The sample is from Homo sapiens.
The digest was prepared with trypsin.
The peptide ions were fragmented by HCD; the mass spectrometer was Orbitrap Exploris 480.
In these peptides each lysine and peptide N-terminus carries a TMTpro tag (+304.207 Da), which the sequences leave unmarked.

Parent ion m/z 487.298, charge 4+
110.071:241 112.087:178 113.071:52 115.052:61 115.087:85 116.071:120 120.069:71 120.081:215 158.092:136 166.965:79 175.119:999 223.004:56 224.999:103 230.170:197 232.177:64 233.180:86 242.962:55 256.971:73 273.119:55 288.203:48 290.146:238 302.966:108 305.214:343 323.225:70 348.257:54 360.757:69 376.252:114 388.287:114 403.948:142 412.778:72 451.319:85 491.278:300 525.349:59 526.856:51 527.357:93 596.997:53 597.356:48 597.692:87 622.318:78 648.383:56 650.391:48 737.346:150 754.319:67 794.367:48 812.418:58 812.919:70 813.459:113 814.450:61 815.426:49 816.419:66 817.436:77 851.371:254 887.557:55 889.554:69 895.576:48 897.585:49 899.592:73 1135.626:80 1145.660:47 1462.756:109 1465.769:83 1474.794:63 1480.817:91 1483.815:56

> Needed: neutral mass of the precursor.
1945.163 Da, where the mass equals 4 times (m/z − 1.00728).

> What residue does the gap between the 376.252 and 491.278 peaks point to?
The peaks are 115.026 apart, matching asparagine (N) with deamidation with residue mass 115.027.

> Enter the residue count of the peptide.
Peptide length = 9 residues.

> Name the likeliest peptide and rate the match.
1) AN(deam)MDGLKKR | 0.98

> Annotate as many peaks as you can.
175.12 -> y1 | 403.95 -> y5^3 | 376.25 -> b1 | 491.28 -> b2 | 622.32 -> b3 | 737.35 -> b4 | 794.37 -> b5 | 158.09 -> y1-NH3 | 348.26 -> a1 | 112.09 -> immonium R-NH3 | 305.21 -> whole tag

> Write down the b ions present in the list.
b1, b2, b3, b4 and b5.

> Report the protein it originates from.
Signal recognition particle 14 kDa protein (SRP14, P37108), residues 89 to 97.